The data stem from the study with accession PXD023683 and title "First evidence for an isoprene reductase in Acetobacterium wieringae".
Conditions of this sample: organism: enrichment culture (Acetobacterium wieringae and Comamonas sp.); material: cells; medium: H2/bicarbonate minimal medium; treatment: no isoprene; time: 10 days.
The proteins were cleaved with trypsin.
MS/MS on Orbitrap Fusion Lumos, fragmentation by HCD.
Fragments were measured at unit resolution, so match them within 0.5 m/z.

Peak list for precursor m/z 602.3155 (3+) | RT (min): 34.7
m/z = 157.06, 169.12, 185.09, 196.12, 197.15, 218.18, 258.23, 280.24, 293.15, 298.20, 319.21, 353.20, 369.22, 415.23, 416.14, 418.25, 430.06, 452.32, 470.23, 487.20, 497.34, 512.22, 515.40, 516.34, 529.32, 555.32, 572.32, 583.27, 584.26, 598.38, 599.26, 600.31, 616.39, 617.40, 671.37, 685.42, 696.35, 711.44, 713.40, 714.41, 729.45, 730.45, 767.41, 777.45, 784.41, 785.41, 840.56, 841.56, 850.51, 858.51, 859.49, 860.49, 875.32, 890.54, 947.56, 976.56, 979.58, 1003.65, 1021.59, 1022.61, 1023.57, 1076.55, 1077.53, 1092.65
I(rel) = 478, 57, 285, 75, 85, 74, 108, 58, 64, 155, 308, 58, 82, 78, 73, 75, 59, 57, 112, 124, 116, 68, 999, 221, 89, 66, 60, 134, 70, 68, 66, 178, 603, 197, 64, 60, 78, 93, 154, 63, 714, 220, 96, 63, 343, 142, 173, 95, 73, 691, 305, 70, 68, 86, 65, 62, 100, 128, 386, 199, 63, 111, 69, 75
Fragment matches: y_2 +AK (218.18), y_3 +T (319.21), y_4 +V (418.25), y_5 +P (515.40), y_5++ (258.23), y_6 +T (616.39), y_7 +L (729.45), y_8 +E (858.51), y_8++ (430.06), y_9 +Y (1021.59), y_10 +A (1092.65), b_2 +AI (185.09), b_3 +L (298.20), b_5 +GD (470.23), b_7 +EN (713.40), b_8 +A (784.41), b_9 +Y (947.56), b_10 +E (1076.55), y_5-H2O (497.34), y_6-H2O (598.38), y_7-H2O (711.44), b_3-H2O (280.24), b_5-H2O (452.32), b_7-NH3 (696.35), b_8-NH3 (767.41), a_2 (157.06), y_5 iso1 (516.34), y_6 iso1 (617.40), b_7 iso1 (714.41), y_7 iso1 (730.45), b_8 iso1 (785.41), y_8 iso1 (859.49), y_9 iso1 (1022.61), b_10 iso1 (1077.53)
Candidates, best first:
- AILGDENAYELTPVTAK	secure, 99%
Mods: none; Chemical formula: C80H129N19O28; Calculated monoisotopic mass: 1803.9254 Da; Share of listed intensity explained: 75%; Backbone bonds with an ion: 12 of 16; Precursor neutral mass: 1803.925 Da